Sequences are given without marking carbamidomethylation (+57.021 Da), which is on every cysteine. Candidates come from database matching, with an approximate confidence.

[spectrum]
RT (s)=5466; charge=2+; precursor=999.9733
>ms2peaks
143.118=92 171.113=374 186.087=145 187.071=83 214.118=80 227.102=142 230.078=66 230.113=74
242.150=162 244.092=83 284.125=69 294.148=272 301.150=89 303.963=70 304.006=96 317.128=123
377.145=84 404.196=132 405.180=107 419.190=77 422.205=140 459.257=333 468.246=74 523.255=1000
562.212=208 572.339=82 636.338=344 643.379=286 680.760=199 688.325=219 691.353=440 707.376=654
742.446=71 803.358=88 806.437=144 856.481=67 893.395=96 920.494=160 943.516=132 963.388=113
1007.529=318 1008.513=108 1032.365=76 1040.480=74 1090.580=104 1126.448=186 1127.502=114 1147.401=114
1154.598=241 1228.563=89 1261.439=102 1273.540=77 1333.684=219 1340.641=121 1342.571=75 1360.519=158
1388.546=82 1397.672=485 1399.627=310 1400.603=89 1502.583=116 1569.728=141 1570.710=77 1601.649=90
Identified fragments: 691.35 = y7 | 1040.48 = y10 | 1127.50 = y11 | 1228.56 = y12 | 1399.63 = y14 | 1569.73 = y16 | 186.09 = b2 | 317.13 = b3
Sequence: GQMLGLGNTSFSDPFTGGGR
Conf.: fairly confident, 90%
Mods: none | Calculated mass: 1997.9265 Da | Intensity explained: 13% | Protein match: Phospholipase A-2-activating protein (PLAA, A7Z055) | Location: 457-476 | Organism: Bos taurus | Neutral mass: 1997.932 Da

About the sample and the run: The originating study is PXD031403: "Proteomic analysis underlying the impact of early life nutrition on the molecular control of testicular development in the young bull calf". Sampled organism(s): Bos taurus. The sample: material: testes parenchyma. Enzyme: trypsin. Setup: Q Exactive, HCD.